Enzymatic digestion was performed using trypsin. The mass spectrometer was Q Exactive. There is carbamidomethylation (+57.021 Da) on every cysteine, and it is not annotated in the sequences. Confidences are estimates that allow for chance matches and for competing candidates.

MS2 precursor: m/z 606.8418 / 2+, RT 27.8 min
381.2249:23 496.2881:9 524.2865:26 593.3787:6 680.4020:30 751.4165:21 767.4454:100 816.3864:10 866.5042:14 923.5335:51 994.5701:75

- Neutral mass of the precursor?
  M = (m/z − 1.00728) × 2 = 1211.669 Da.

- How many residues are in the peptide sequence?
  Its length is 12 residues.

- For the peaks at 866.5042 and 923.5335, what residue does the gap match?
  For a gap of 57.0293, the match is glycine (G), with residue mass 57.0215.

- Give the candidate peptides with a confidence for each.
  FAAGVSSVLHPK
Probability: 99%

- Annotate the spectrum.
  767.45	y7
994.57	y10
923.53	y9
381.22	y3
866.50	y8
593.38	y5

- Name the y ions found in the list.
  y3, y5, y7, y8, y9 and y10.

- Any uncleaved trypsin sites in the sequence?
  Missed cleavages: none.